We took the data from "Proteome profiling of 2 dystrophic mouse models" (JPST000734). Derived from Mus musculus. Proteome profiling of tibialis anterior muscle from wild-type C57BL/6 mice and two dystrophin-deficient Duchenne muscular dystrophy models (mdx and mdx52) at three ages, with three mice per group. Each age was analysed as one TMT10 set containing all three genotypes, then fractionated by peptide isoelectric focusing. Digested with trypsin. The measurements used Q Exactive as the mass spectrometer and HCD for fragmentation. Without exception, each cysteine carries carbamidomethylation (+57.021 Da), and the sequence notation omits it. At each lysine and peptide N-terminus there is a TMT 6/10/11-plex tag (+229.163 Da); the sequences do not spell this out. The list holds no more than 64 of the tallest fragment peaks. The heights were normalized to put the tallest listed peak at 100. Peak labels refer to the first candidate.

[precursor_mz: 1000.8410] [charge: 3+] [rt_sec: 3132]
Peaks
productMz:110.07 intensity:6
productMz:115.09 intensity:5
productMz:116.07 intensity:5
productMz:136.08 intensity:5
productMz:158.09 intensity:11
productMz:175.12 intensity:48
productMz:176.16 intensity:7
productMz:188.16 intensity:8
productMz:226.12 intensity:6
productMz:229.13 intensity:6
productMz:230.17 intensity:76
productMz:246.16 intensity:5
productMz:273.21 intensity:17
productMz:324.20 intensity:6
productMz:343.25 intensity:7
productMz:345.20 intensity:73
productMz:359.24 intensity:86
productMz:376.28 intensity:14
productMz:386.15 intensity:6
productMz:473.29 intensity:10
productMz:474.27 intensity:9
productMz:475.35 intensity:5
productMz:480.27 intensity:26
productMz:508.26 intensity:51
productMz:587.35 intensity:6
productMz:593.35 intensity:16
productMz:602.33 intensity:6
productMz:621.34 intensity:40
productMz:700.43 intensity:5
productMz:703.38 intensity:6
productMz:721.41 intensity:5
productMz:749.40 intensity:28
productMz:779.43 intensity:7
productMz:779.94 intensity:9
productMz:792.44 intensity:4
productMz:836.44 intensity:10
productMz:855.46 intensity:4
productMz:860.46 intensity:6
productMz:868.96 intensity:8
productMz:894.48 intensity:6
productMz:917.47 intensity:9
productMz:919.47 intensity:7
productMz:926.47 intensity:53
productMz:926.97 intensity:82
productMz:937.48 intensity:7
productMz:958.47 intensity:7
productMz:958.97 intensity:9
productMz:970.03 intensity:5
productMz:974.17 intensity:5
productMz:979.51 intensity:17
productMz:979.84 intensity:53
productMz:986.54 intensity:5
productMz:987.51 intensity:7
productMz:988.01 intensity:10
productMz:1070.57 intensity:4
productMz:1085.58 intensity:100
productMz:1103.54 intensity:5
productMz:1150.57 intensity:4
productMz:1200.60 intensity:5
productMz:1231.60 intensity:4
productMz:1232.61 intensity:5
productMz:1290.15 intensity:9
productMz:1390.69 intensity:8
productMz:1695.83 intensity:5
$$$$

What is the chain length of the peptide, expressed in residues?
Residues: 21.

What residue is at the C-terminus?
R (arginine).

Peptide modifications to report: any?
Yes, as follows: oxidation on M7.

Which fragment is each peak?
- 1085.58: y9
- 359.24: y3
- 230.17: cleaved tag
- 345.20: b1
- 979.84: precursor-CH4SO+++ isotope
- 508.26: b2
- 175.12: y1
- 621.34: b3
- 749.40: b4
- 480.27: a2
- 979.51: precursor-CH4SO+++
- 593.35: a3
- 158.09: y1-NH3
- 836.44: b5
- 473.29: internal KD
- 958.97: b12++ isotope
- 779.94: y11++ isotope
- 474.27: y4
- 958.47: b12++
- 919.47: b6-H2O
- 937.48: b6
- 779.43: y11++
- 860.46: y7
- 587.35: y5
- 703.38: internal TEKD
- 229.13: y2-NH3
- 386.15: internal PQC
- 602.33: internal EKD
- 226.12: internal PQ
- 894.48: y13++
- 246.16: y2
- 136.08: imm(Y)
- 700.43: y6
- 721.41: a4
- 1200.60: y10

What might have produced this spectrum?
DYIQSTM[Oxidation]ETEKDPQCLLDLAR - 0.99

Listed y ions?
y1, y2, y3, y4, y5, y6, y7, y9, y10, y11 and y13.

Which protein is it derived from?
EKC/KEOPS complex subunit Tp53rkb (Tp53rkb, Q99PW4), residues 115 to 135; number of other genes with the same peptide: 2.